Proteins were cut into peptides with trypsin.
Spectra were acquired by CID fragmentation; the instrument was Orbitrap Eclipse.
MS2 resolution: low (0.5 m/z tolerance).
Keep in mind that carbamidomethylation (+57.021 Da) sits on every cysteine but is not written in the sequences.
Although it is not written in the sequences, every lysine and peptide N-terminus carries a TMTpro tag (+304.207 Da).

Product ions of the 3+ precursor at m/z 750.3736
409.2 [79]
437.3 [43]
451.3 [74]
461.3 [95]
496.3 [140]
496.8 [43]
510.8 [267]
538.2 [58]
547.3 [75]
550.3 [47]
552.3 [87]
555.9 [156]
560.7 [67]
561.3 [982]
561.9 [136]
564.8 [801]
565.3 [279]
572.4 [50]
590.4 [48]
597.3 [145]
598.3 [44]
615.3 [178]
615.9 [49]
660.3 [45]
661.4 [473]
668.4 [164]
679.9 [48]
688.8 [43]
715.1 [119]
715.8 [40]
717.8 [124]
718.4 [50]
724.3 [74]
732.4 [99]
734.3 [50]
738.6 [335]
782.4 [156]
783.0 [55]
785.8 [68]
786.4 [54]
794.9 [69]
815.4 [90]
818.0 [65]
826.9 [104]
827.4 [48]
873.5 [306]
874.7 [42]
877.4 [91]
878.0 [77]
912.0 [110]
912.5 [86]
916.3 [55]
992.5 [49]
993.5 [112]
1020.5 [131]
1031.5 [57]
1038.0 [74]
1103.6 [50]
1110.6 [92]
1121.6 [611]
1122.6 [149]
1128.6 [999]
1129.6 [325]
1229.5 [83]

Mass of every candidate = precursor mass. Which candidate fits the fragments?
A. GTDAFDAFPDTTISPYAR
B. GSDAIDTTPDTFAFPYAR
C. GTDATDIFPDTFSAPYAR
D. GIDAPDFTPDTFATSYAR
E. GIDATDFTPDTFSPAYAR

Candidate D, GIDAPDFTPDTFATSYAR. How many b and y ions match? 3 for A, 3 for B, 2 for C, 18 for D and 6 for E.

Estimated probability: 0.99
Fragment annotation:
- y3, 409.2
- y4, 496.3
- y5, 597.3
- y6, 668.4
- y7, 815.4
- y8, 916.3
- y9, 1031.5
- y10, 1128.6
- y10++, 564.8
- y11, 1229.5
- y11++, 615.3
- y14++, 794.9
- b3, 590.4
- b4, 661.4
- b6, 873.5
- b7, 1020.5
- b7++, 510.8
- b8, 1121.6
- b8++, 561.3
- b11++, 717.8
- b13++, 826.9
- b14++, 877.4
- y10-H2O, 1110.6
- y10-H2O++, 555.9
- b3-H2O, 572.4
- b8-H2O, 1103.6
- b12-H2O++, 782.4
- b13-H2O++, 818.0
- b15-H2O++, 912.0
- b16-H2O++, 993.5
- y5 isotope, 598.3
- b6 isotope, 874.7
- b8 isotope, 1122.6
- y10 isotope, 1129.6